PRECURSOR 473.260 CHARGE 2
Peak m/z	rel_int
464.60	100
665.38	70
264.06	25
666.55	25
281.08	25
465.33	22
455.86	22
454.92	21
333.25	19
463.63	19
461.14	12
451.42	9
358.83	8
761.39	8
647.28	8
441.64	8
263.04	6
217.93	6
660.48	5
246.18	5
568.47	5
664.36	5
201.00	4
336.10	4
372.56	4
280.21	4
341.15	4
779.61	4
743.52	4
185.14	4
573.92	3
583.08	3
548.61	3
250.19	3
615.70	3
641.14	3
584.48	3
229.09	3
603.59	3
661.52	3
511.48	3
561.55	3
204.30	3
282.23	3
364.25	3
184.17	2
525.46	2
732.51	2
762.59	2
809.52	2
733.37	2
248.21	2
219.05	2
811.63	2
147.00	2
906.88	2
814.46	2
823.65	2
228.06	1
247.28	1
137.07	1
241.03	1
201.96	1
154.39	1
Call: NR(+10.01)PGPQTR(+10.01)
Assignment confidence: confident, 98%
Not ruled out: none in contention
PTMs: a heavy SILAC label on R2 and a heavy SILAC label on R8 | Molecular formula: C25[13C]12H64N8[15N]8O12 | Matched intensity: 56% | Backbone bonds with an ion: 3 of 7 | Protein match: Protein arginine N-methyltransferase 5 (PRMT5, O14744) | Position in protein: 61-68 | Organism: Homo sapiens | Precursor neutral mass: 944.505 Da
Peak assignments:
mz,ion
185.14,y(1)
263.04,b(2)-H2O
264.06,b(2)-NH3
281.08,b(2)
333.25,y(6)++
464.60,precursor-H2O++
647.28,y(6)-H2O
660.48,b(6)
661.52,b(6) M+1
665.38,y(6)
666.55,y(6) M+1
743.52,b(7)-H2O
761.39,b(7)
762.59,b(7) M+1

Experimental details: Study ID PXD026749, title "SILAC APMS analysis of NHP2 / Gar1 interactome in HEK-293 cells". The sample is from Homo sapiens. Enzymatic digestion was performed using trypsin. Mass spectrometer used: LTQ Orbitrap Elite. MS2 resolution: low (0.5 m/z tolerance).